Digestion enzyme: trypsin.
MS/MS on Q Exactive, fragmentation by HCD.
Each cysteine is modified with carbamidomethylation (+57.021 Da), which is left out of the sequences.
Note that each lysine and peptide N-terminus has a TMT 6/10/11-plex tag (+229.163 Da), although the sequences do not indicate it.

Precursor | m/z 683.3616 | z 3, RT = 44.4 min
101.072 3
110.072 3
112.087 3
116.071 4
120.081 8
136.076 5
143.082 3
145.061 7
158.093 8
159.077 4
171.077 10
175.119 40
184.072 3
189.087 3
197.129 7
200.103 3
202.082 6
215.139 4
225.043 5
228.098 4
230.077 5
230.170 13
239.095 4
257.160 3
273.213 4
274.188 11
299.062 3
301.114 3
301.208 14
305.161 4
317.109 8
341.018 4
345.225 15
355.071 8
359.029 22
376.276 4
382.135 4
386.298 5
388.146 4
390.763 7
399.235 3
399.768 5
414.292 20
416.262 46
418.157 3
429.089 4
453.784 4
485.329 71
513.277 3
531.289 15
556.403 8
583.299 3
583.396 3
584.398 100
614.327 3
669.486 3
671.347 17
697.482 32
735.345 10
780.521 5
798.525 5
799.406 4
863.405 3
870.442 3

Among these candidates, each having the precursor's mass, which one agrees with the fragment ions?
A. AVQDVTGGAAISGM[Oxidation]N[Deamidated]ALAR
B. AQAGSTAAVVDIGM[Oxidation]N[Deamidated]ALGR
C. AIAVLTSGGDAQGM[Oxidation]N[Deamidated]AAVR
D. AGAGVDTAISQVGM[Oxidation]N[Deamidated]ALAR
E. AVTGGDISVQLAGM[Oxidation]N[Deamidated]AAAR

It is C, AIAVLTSGGDAQGM[Oxidation]N[Deamidated]AAVR.

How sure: confident
Ion assignments: y1+ (175.12) | y2+ (274.19) | y3+ (345.23) | y4+ (416.26) | y5+ (531.29) | y7+ (735.35) | y8+ (863.41) | b1+ (301.21) | b2+ (414.29) | b3+ (485.33) | b4+ (584.40) | b5+ (697.48) | b6+ (798.53) | y1-NH3+ (158.09) | y2-NH3+ (257.16) | y4-NH3+ (399.24) | y6-CH4SO+ (614.33) | y7-CH4SO+ (671.35) | y8-CH4SO+ (799.41) | y9-CH4SO+ (870.44) | b6-H2O+ (780.52) | a1+ (273.21) | a2+ (386.30) | a4+ (556.40) | a5+ (669.49) | int AA (143.08) | int SG (145.06) | int TS-H2O (171.08) | int SGG-H2O (184.07) | int TS (189.09) | int LT-H2O (197.13) | int AQ (200.10) | int SGG (202.08) | int LT (215.14) | int GGD (230.08) | int GGDA (301.11) | int SGGD (317.11) | immonium Q (101.07) | immonium R-NH3 (112.09) | tag ion (230.17)